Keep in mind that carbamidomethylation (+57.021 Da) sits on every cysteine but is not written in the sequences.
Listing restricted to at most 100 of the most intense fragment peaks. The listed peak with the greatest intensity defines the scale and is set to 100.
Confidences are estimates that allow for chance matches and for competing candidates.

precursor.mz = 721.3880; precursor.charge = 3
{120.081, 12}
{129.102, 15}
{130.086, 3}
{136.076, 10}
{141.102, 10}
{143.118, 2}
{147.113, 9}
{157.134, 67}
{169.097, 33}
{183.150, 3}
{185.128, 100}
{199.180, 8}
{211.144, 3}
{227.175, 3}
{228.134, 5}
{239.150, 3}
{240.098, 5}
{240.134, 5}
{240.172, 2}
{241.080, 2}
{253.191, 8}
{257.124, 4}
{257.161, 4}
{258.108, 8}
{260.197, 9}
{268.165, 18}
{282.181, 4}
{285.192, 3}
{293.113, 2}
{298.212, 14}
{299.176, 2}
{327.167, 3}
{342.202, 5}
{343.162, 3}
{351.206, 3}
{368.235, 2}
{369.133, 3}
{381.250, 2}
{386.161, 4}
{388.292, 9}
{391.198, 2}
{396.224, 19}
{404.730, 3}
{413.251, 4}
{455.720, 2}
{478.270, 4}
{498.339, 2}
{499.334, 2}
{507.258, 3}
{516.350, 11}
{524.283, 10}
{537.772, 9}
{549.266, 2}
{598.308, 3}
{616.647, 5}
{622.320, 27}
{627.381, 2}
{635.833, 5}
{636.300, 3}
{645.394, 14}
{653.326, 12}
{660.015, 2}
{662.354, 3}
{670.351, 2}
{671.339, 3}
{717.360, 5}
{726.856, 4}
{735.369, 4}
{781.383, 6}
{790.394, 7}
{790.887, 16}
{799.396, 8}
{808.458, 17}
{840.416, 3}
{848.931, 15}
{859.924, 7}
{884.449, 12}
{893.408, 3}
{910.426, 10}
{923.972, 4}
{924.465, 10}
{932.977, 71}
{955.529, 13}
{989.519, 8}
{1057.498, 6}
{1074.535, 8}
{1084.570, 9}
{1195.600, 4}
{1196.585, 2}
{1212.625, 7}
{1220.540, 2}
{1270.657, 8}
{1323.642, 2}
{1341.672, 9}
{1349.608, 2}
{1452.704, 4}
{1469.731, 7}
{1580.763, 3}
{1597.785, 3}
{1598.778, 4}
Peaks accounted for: 185.13 (b2) | 932.98 (y15²⁺) | 157.13 (a2) | 169.10 (internal PA) | 622.32 (y15³⁺) | 396.22 (y6-NH3²⁺) | 268.17 (internal PAV) | 808.46 (y6) | 790.89 (y12-NH3²⁺) | 129.10 (y1-H2O) | 848.93 (y13²⁺) | 298.21 (b3) | 645.39 (y5) | 955.53 (y7) | 884.45 (y14²⁺) | 120.08 (Imm-F) | 653.33 (internal PAVQQE) | 516.35 (y4) | 141.10 (internal PA-CO) | 924.47 (y15-NH3²⁺) | 524.28 (internal PAVQQ) | 136.08 (Imm-Y) | 388.29 (y3) | 147.11 (y1) | 260.20 (y2) | 1084.57 (y8) | 1341.67 (y10) | 799.40 (y12²⁺) | 989.52 (y16²⁺) | 199.18 (internal LL-CO) | 258.11 (internal QE) | 790.39 (y12-H2O²⁺) | 1469.73 (y11) | 1212.63 (y9) | 228.13 (internal VQ) | 240.10 (internal QE-H2O) | 257.12 (internal QQ) | 726.86 (y11-NH3²⁺) | 478.27 (y7²⁺) | 735.37 (y11²⁺) | 257.16 (internal QK) | 1195.60 (y9-NH3) | 923.97 (y15-H2O²⁺) | 282.18 (internal LPA) | 1598.78 (y12 iso1) | 1452.70 (y11-NH3) | 130.09 (y1-NH3) | 1597.79 (y12) | 211.14 (internal LP) | 183.15 (internal LP-CO) | 227.18 (internal LL) | 404.73 (y6²⁺) | 1580.76 (y12-NH3) | 671.34 (y10²⁺) | 840.42 (y13-NH3²⁺) | 598.31 (y9-NH3²⁺) | 549.27 (internal YEQK) | 293.11 (internal YE) | 381.25 (internal LPAV) | 498.34 (y4-H2O) | 660.02 (y16³⁺) | 627.38 (y5-H2O)
Sequence: ALLPAVQQEQEFYEQKIK - firm
Mods: none
Molecular formula: C99H156N24O30
Theoretical neutral mass: 2161.1419 Da
Mass error: +0.1 ppm
Matched intensity: 83%
Bond coverage: 16 of 17
Measured neutral mass: 2161.142 Da

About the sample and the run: Recorded for this sample: run type: standard. Peptides were fragmented with HCD. Origin: chemical peptide synthesis.